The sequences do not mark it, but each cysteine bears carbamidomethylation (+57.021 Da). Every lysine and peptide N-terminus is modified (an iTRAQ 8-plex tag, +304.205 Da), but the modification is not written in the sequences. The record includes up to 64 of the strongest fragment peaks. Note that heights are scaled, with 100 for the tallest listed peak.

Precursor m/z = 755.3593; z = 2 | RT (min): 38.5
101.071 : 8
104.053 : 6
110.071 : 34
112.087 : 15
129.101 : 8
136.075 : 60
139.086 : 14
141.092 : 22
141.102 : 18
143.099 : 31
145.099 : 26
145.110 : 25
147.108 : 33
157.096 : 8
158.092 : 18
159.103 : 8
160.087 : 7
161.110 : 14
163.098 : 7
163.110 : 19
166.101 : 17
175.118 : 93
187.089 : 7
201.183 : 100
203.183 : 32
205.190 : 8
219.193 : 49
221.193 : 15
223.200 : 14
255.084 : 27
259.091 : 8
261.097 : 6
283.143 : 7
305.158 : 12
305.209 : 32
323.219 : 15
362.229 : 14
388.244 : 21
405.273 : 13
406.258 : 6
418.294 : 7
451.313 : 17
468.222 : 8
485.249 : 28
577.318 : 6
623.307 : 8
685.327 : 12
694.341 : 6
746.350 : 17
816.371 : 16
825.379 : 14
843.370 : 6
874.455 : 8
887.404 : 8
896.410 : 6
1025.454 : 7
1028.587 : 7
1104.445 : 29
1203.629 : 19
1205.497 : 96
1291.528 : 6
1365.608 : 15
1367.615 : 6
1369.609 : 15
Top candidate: TGCAMAEYFR [high]
Formula: C58[13C]7H100N17[15N]O19S2; Monoisotopic mass: 1508.7059 Da; Error: -1.2 ppm; Intensity explained: 32%; Backbone bonds with an ion: 7 of 9; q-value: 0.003; Measured neutral mass: 1508.704 Da; Peptide ends: one end was not made by the enzyme
Annotation: 104.053: imm. M; 112.087: imm. R-NH3; 136.075: imm. Y; 158.092: y1-NH3; 175.118: y1; 305.158: y2-NH3; 305.209: cleaved tag; 406.258: b1; 468.222: y3-NH3; 485.249: y3; 623.307: b3; 685.327: y5; 694.341: b4; 746.350: parent-H2O 2+; 816.371: y6; 825.379: b5; 887.404: y7; 896.410: b6; 1025.454: b7; 1104.445: y9

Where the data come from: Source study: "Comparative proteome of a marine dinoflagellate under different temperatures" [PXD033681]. The analysed material came from Prorocentrum donghaiense. The sample: material: cells; medium: K medium in filtered seawater (30 psu); itraq mix: 19, 22, 25 and 28 °C, two biological replicates each. Digestion of the proteins employed trypsin. Spectra were recorded on Q Exactive using HCD fragmentation.